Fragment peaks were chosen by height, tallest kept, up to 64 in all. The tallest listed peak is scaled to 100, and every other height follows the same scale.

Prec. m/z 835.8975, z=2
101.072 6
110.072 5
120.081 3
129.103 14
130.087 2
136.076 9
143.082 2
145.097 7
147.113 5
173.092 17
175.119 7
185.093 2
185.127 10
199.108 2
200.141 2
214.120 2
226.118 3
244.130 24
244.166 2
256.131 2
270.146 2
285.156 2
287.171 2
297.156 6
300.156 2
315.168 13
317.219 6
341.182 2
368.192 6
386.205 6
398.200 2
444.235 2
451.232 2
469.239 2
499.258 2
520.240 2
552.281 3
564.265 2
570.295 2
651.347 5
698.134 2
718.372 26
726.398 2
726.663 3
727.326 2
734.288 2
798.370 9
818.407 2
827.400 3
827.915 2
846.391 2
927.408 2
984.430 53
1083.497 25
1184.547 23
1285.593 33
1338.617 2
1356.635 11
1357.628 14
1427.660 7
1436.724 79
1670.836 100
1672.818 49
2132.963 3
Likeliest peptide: TAAAATTVGEAYTYDR[+10.0083]
Probability correct: 0.99
Calculated monoisotopic mass: 1669.7823 Da
Bonds covered: 13 of 15
Protein match: RNA binding motif protein 4B (LOC100859276, A0A8V0X364)
Location: 325-340
Taxon: Gallus gallus
Precursor neutral mass: 1669.780 Da
Annotation:
| m/z | ion |
|---|---|
| 136.076 | immonium Y |
| 143.082 | AA internal |
| 145.097 | a2 |
| 173.092 | b2 |
| 185.127 | y1 |
| 214.120 | AAA internal |
| 226.118 | b3-H2O |
| 244.130 | b3 |
| 285.156 | AAAA internal |
| 287.171 | a4 |
| 297.156 | b4-H2O |
| 300.156 | y2 |
| 315.168 | b4 |
| 368.192 | b5-H2O |
| 386.205 | b5 |
| 469.239 | b6-H2O |
| 564.265 | y4 |
| 570.295 | b7-H2O |
| 727.326 | y5 |
| 798.370 | y6 |
| 927.408 | y7 |
| 984.430 | y8 |
| 1083.497 | y9 |
| 1184.547 | y10 |
| 1285.593 | y11 |
| 1338.617 | y12-H2O |
| 1356.635 | y12 |
| 1357.628 | y12 13C |
| 1427.660 | y13 |

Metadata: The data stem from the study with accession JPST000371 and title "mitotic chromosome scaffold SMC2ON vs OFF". Derived from Gallus gallus. Recorded for this sample: material: mitotic chromosome scaffold; silac mix: SMC2 on versus SMC2 off. The protein sample was treated with trypsin for digestion. Source instrument: LTQ Orbitrap Velos.